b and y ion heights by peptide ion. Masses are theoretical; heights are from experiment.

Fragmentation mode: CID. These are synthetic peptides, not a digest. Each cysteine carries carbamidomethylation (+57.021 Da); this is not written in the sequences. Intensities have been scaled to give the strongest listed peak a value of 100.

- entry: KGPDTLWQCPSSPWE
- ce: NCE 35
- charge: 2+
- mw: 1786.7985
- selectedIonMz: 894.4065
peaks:
(334.140,4) [y2]
(398.203,2) [b4]
(431.193,52) [y3]
(499.251,2) [b5]
(518.225,9) [y4]
(612.335,13) [b6]
(679.314,2) [b12^2+]
(702.309,52) [y6]
(727.840,3) [b13^2+]
(798.414,27) [b7]
(820.880,30) [b14^2+]
(862.340,39) [y7]
(926.473,37) [b8]
(990.399,17) [y8]
(1086.504,66) [b9]
(1176.478,15) [y9]
(1183.556,3) [b10]
(1270.589,14) [b11]
(1289.562,3) [y10]
(1357.620,100) [b12]
(1390.610,2) [y11]
$$$$

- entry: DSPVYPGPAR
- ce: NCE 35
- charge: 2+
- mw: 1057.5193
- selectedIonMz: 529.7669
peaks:
(399.187,10) [b4]
(400.230,3) [y4]
(428.737,100) [y8^2+]
(472.253,2) [y9^2+]
(497.283,55) [y5]
(562.251,32) [b5]
(659.304,1) [b6]
(660.346,17) [y6]
(759.415,2) [y7]
(856.468,3) [y8]
$$$$

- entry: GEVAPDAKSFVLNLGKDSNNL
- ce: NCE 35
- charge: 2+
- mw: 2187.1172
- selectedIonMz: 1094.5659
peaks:
(357.177,5) [b4]
(447.220,2) [y4]
(454.230,2) [b5]
(544.291,2) [y10^2+]
(551.282,2) [b11^2+]
(562.247,2) [y5]
(569.257,6) [b6]
(593.825,1) [y11^2+]
(640.294,7) [b7]
(690.342,10) [y6]
(710.875,2) [y13^2+]
(721.388,2) [b14^2+]
(747.363,42) [y7]
(749.899,3) [b15^2+]
(768.389,5) [b8]
(774.923,2) [y14^2+]
(810.441,33) [y15^2+]
(813.946,3) [b16^2+]
(855.421,7) [b9]
(860.447,30) [y8]
(867.955,3) [y16^2+]
(871.460,17) [b17^2+]
(914.976,10) [b18^2+]
(916.481,100) [y17^2+]
(952.000,53) [y18^2+]
(971.997,13) [b19^2+]
(974.490,45) [y9]
(1001.534,39) [y19^2+]
(1002.489,23) [b10]
(1029.019,46) [b20^2+]
(1066.055,4) [y20^2+]
(1087.574,3) [y10]
(1101.557,9) [b11]
(1186.643,15) [y11]
(1214.642,29) [b12]
(1328.684,16) [b13]
(1333.711,10) [y12]
(1420.743,28) [y13]
(1441.769,28) [b14]
(1498.790,7) [b15]
(1548.838,8) [y14]
(1619.875,24) [y15]
(1626.885,8) [b16]
(1734.902,2) [y16]
(1741.912,4) [b17]
(1831.955,21) [y17]
(1902.992,1) [y18]
$$$$

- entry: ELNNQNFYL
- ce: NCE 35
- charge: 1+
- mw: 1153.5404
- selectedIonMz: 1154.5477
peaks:
(357.177,5) [b3]
(471.220,5) [b4]
(556.277,2) [y4]
(599.278,24) [b5]
(684.335,12) [y5]
(713.321,21) [b6]
(798.378,21) [y6]
(860.390,74) [b7]
(912.421,19) [y7]
(1023.453,100) [b8]
$$$$

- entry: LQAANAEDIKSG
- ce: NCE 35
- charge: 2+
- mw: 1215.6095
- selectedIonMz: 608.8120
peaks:
(242.150,23) [b2]
(291.166,19) [y3]
(313.187,10) [b3]
(324.664,2) [y6^2+]
(360.182,2) [y7^2+]
(384.224,10) [b4]
(404.250,12) [y4]
(417.204,3) [y8^2+]
(452.722,5) [y9^2+]
(488.241,5) [y10^2+]
(498.267,9) [b5]
(519.277,15) [y5]
(527.780,11) [b10^2+]
(552.270,16) [y11^2+]
(569.304,12) [b6]
(571.296,100) [b11^2+]
(648.320,12) [y6]
(698.347,7) [b7]
(719.357,13) [y7]
(813.374,18) [b8]
(833.400,16) [y8]
(904.437,20) [y9]
(926.458,38) [b9]
(975.474,77) [y10]
(1054.553,8) [b10]
$$$$

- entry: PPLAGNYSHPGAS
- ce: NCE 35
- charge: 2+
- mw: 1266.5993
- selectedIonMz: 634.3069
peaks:
(308.197,2) [b3]
(331.161,47) [y4]
(379.234,3) [b4]
(436.255,1) [b5]
(468.220,2) [y5]
(469.230,10) [b9^2+]
(517.756,2) [b10^2+]
(537.254,4) [y11^2+]
(546.267,20) [b11^2+]
(550.298,2) [b6]
(555.252,3) [y6]
(581.786,53) [b12^2+]
(585.781,15) [y12^2+]
(713.362,2) [b7]
(718.315,3) [y7]
(800.394,3) [b8]
(832.358,1) [y8]
(889.380,8) [y9]
(937.453,100) [b9]
(960.417,9) [y10]
(1073.501,4) [y11]
(1170.554,4) [y12]
$$$$

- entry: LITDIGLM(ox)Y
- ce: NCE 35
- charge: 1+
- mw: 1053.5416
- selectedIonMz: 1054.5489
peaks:
(329.117,12) [y2]
(442.201,8) [y3]
(443.250,16) [b4]
(499.222,20) [y4]
(556.334,17) [b5]
(612.306,31) [y5]
(613.356,38) [b6]
(726.440,69) [b7]
(727.333,16) [y6]
(828.381,44) [y7]
(873.475,100) [b8]
$$$$

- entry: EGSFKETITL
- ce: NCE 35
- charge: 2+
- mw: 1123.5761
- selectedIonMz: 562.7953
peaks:
(187.071,7) [b2]
(233.150,100) [y2]
(346.234,9) [y3]
(421.172,1) [b4]
(446.724,9) [b8^2+]
(447.281,7) [y4]
(469.763,4) [y8^2+]
(497.248,96) [b9^2+]
(498.274,21) [y9^2+]
(549.267,7) [b5]
(576.324,4) [y5]
(678.309,4) [b6]
(704.419,12) [y6]
(779.357,7) [b7]
(851.487,3) [y7]
(892.441,78) [b8]
(938.519,4) [y8]
(993.489,21) [b9]
$$$$

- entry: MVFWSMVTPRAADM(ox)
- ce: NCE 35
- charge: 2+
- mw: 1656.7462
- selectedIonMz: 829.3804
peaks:
(281.080,2) [y2]
(378.185,5) [b3]
(564.264,5) [b4]
(579.255,3) [y5]
(640.792,4) [y11^2+]
(651.296,8) [b5]
(676.308,100) [y6]
(689.344,2) [b12^2+]
(714.326,16) [y12^2+]
(746.857,2) [b13^2+]
(763.860,9) [y13^2+]
(777.356,97) [y7]
(782.336,16) [b6]
(876.424,37) [y8]
(881.405,30) [b7]
(982.453,32) [b8]
(1007.465,18) [y9]
(1094.497,26) [y10]
(1235.606,2) [b10]
(1280.576,7) [y11]
(1306.644,2) [b11]
(1377.681,5) [b12]
(1427.645,2) [y12]
(1492.708,3) [b13]
$$$$

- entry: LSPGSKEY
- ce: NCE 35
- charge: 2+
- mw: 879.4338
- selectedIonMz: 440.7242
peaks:
(182.081,1) [y1]
(201.123,15) [b2]
(340.666,100) [y6^2+]
(384.182,2) [y7^2+]
(583.272,1) [y5]
(680.325,40) [y6]
(699.367,1) [b7]
$$$$

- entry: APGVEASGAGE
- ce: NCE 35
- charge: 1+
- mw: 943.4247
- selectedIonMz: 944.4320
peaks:
(325.187,3) [b4]
(420.173,5) [y5]
(454.230,34) [b5]
(491.210,8) [y6]
(525.267,26) [b6]
(612.299,16) [b7]
(620.252,13) [y7]
(669.320,31) [b8]
(719.321,4) [y8]
(740.357,100) [b9]
(776.342,11) [y9]
(797.379,35) [b10]
(873.395,21) [y10]
$$$$

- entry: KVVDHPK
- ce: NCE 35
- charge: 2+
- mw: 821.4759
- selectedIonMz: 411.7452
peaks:
(147.113,2) [y1]
(221.637,2) [b4^2+]
(244.166,26) [y2]
(290.166,1) [b5^2+]
(338.692,5) [b6^2+]
(347.698,13) [y6^2+]
(381.224,3) [y3]
(442.266,1) [b4]
(579.325,28) [b5]
(676.378,16) [b6]
(694.388,100) [y6]
$$$$

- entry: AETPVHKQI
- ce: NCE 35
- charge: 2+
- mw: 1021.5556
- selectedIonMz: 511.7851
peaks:
(201.087,15) [b2]
(260.160,4) [y2]
(302.135,13) [b3]
(312.695,2) [y5^2+]
(361.221,12) [y6^2+]
(388.255,13) [y3]
(411.745,100) [y7^2+]
(446.238,33) [b8^2+]
(476.267,2) [y8^2+]
(498.256,3) [b5]
(525.314,10) [y4]
(624.383,3) [y5]
(635.315,10) [b6]
(721.436,44) [y6]
(763.410,16) [b7]
(822.483,15) [y7]
$$$$